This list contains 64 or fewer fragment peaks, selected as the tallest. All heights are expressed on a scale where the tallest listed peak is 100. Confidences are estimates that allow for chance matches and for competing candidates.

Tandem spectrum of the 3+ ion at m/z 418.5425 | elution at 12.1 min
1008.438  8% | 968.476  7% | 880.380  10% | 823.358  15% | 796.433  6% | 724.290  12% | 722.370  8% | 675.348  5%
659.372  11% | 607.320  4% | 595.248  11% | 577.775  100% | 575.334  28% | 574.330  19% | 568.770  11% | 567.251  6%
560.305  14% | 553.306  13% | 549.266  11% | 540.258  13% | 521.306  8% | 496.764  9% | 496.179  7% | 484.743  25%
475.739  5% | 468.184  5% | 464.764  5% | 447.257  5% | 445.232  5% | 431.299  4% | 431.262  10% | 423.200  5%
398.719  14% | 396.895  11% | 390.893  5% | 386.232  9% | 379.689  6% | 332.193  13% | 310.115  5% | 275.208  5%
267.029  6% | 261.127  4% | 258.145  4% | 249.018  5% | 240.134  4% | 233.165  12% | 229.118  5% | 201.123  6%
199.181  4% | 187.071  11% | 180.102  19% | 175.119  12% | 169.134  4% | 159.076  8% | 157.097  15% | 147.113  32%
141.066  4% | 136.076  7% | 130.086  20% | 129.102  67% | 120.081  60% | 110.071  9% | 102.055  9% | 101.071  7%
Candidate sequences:
  VGEGDHVEVGQK | 0.99
Modifications: none | Matched intensity: 58% | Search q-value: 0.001 | Species: Streptomyces albidoflavus | Peptide ends: one end was not made by the enzyme
Fragment matches:
| m/z | ion |
|---|---|
| 577.78 | y11²⁺ |
| 129.10 | a2 |
| 147.11 | y1 |
| 484.74 | y9²⁺ |
| 130.09 | y1-NH3 |
| 157.10 | b2 |
| 823.36 | b8 |
| 560.31 | y5 |
| 398.72 | y7²⁺ |
| 332.19 | y3 |
| 540.26 | y10-H2O²⁺ |
| 659.37 | y6 |
| 549.27 | y10²⁺ |
| 595.25 | b6 |
| 187.07 | int. GE |
| 568.77 | y11-H2O²⁺ |
| 431.26 | y4 |
| 110.07 | imm H |
| 102.06 | imm E |
| 159.08 | int. GE-CO |
| 968.48 | y9 |
| 101.07 | imm Q |
| 567.25 | a6 |
| 201.12 | int. VE-CO |
| 796.43 | y7 |
| 229.12 | int. VE |
| 475.74 | y9-H2O²⁺ |
| 310.12 | int. GDH |
| 258.15 | a3 |

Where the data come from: Peptides were produced with trypsin as the protease. Tandem mass spectra were obtained on Orbitrap Exploris 480 by means of HCD fragmentation.